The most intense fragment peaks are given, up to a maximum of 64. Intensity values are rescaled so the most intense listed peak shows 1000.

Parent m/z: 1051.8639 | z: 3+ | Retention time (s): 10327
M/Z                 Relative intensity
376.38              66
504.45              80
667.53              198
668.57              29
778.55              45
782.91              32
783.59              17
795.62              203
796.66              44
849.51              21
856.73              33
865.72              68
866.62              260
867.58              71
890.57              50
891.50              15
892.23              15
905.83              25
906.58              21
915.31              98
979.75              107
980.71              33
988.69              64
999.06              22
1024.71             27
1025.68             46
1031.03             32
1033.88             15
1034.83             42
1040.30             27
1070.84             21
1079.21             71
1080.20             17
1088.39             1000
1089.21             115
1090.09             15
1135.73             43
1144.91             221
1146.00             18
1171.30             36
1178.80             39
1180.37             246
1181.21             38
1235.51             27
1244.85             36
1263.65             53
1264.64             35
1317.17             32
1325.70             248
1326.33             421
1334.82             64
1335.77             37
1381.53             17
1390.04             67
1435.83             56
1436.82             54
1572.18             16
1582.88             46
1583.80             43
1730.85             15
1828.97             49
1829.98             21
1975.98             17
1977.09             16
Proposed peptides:
1. (tmt)-YYGGGYGSTQATFM(ox)VFQALAQYQK(tmt): almost certain
Monoisotopic mass: 3152.5683 Da
Cleavages seen: 14 of 23
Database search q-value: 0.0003
Protein match: Complement C3 (C3, Q2UVX4)
Residues: 1260-1283
Protein's organism: Bos taurus
Residues whose order the peaks leave open: Y1-Y6, G7-Q10, Q17-A18
Assignments: 376.38 y1; 504.45 y2; 667.53 y3; 668.57 y3 13C; 778.55 y4-NH3; 782.91 b13-H2O^2; 795.62 y4; 796.66 y4 13C; 849.51 y5-NH3; 856.73 b14-H2O^2; 865.72 b14^2; 866.62 y5; 867.58 y5 13C; 890.57 b6; 891.50 b6 13C; 915.31 b15^2; 979.75 y6; 980.71 y6 13C; 988.69 b16^2; 1079.21 b18-H2O^2; 1088.39 b18^2; 1144.91 b19^2; 1171.30 b20-H2O^2; 1178.80 y8; 1180.37 b20^2; 1263.65 b10; 1264.64 b10 13C; 1325.70 b22^2; 1334.82 b11; 1335.77 b11 13C; 1390.04 b23^2; 1435.83 b12; 1436.82 b12 13C; 1582.88 b13; 1583.80 b13 13C; 1828.97 b15; 1829.98 b15 13C; 1975.98 b16; 1977.09 b16 13C

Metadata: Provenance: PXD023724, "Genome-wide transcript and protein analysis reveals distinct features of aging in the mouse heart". organism=Mus musculus. Conditions of this sample: strain: Diversity Outbred; material: heart; mixed in run: 10 mice of ages 6, 12 and 18 months, both sexes. Peptides were generated by digestion with trypsin. Which instrument and fragmentation? Orbitrap Fusion and CID. MS2 resolution: low (0.5 m/z tolerance).